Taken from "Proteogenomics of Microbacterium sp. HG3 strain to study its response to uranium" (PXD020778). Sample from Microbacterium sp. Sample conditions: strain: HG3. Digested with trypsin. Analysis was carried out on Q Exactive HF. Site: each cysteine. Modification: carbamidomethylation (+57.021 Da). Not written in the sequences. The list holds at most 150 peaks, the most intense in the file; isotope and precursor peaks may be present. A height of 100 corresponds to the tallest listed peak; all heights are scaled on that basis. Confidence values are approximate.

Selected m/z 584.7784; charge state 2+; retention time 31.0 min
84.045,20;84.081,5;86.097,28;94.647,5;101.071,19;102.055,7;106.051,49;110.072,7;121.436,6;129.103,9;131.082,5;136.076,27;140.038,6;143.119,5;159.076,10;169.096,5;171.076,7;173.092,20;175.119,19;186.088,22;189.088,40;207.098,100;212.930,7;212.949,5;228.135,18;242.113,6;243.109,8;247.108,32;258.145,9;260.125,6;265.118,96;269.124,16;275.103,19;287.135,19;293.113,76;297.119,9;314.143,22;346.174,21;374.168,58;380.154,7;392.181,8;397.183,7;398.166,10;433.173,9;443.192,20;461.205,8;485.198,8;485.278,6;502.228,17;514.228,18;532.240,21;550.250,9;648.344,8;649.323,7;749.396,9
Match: EYVSAVQGGATS - 99%
Chemical formula: C49H77N13O20 | Stretches of unproven order: E1-Y2, S4-A5, Q7-A10
Assignments:
E-18 immonium	84.045
Q immonium	101.071
a1	102.055
y1	106.051
internal SA-28	131.082
Y immonium	136.076
internal SA	159.076
internal AT	173.092
internal QG	186.088
y2-18	189.088
y2	207.098
internal VQ	228.135
internal QGG	243.109
internal VSA	258.145
y3-18	260.125
a2	265.118
b2-18	275.103
internal GGAT	287.135
b2	293.113
b3-18	374.168
b3	392.181
b4-18	461.205
y6-18	502.228
b5-18	532.240
b5	550.250
b6	649.323